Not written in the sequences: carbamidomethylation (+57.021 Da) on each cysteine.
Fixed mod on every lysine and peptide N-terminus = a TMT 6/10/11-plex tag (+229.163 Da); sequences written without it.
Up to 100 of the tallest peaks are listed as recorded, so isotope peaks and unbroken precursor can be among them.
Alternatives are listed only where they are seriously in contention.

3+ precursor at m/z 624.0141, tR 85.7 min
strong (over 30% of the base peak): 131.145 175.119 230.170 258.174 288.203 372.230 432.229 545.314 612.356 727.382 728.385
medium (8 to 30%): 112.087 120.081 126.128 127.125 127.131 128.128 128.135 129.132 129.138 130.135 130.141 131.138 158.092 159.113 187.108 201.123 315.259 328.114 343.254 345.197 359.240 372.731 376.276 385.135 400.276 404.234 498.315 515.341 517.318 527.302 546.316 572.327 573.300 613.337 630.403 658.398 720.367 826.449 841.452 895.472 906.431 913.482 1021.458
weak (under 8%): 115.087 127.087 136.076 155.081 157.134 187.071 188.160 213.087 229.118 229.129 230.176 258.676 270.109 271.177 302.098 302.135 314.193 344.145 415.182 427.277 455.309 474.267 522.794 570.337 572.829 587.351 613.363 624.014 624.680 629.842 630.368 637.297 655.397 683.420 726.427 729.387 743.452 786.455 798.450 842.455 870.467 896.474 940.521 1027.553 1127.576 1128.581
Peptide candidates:
1. LGPDDVSVDIDAIRR - 0.99
Mods: only the fixed ones
Chemical formula: C77[13C]4H137N22[15N]O27
Calculated mass: 1869.0159 Da
Precursor mass error: +2.5 ppm
Share of listed intensity explained: 69%
Measured neutral mass: 1869.020 Da
Stretches of unproven order: P3-D4, V8-D9, A12-R14
Annotated peaks:
175.119 y_1+
515.341 y_4+
258.174 y_4++
630.368 y_5+
743.452 y_6+
372.230 y_6++
522.794 y_9++
572.327 y_10++
629.842 y_11++
343.254 b_1+
400.276 b_2+
612.356 b_4+
727.382 b_5+
826.449 b_6+
913.482 b_7+
1127.576 b_9+
158.092 y_1-NH3+
314.193 y_2-NH3+
427.277 y_3-NH3+
498.315 y_4-NH3+
613.337 y_5-NH3+
726.427 y_6-NH3+
841.452 y_7-NH3+
940.521 y_8-NH3+
1027.553 y_9-NH3+
895.472 b_7-H2O+
315.259 a_1+
798.450 a_6+
624.014 precursor+++
127.087 int GP-CO
155.081 int GP
159.113 int VS-CO
187.071 int DA
187.108 int VS
201.123 int DI-CO
213.087 int PD
229.118 int DI
270.109 int GPD
302.135 int DVS
328.114 int PDD
344.145 int DID
385.135 int GPDD
415.182 int DIDA
112.087 immonium R-NH3
230.170 tag ion
126.128 tag reporter
127.125 tag reporter
127.131 tag reporter
128.128 tag reporter
128.135 tag reporter
129.132 tag reporter
129.138 tag reporter
130.135 tag reporter
130.141 tag reporter
131.138 tag reporter
131.145 tag reporter
258.676 y_4++ M+1
372.731 y_6++ M+1
572.829 y_10++ M+1
613.363 b_4+ M+1
728.385 b_5+ M+1
729.387 b_5+ M+2
842.455 y_7-NH3+ M+1
896.474 b_7-H2O+ M+1
1128.581 b_9+ M+1
Further peaks fit a co-eluting peptide: DSLLQDGEFSM[+15.9949]DLR, 3+, precursor 624.31. Ions: y_2+ 288.203, b_2+ 432.229, b_3+ 545.314, y_5+ 637.297, b_4+ 658.398, b_5+ 786.455

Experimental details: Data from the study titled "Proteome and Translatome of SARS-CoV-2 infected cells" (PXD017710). Biological source: Homo sapiens. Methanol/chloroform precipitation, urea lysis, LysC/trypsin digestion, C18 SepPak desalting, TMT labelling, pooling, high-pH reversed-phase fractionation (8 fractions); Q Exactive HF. Experimental condition: run type: fraction series; material: cells; fraction: 3. Proteins were cut into peptides with trypsin. Spectra were acquired by HCD fragmentation; the instrument was Q Exactive HF.